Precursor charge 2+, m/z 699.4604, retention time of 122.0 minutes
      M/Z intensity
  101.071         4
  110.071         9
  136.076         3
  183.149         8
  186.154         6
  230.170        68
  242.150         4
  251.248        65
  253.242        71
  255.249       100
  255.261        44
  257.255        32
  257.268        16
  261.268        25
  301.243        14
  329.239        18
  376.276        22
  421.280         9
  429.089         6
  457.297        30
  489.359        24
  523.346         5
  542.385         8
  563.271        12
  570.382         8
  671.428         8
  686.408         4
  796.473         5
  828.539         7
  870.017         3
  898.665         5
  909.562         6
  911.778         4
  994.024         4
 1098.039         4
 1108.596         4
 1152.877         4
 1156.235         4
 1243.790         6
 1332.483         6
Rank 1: [+229.1629]-VQLEPIIK[+229.1629]
Conf.: high, 98%
Runners-up: none close
Monoisotopic mass: 1396.9059 Da
Error: +0.2 ppm
Matched intensity: 31%
Bond coverage: 6 of 7
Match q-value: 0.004
Organism: Cyprinodon variegatus
Interpreted peaks: y1 (376.276); y2 (489.359); y5 (828.539); b1 (329.239); b2 (457.297); b3 (570.382); b5 (796.473); b6 (909.562); a1 (301.243); a3 (542.385); immonium Q (101.071); cleaved tag (230.170)

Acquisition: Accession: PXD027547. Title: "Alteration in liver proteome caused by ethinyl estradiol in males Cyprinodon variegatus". Organism of origin: Cyprinodon variegatus. Sample conditions: run type: fraction series; material: liver; sex: male; TMT mix: 5 ethinyl estradiol 100 ng/L pools and 5 solvent control (DMSO) pools; time: 7 days exposure. Digested with trypsin. Instrument | LTQ Orbitrap Elite.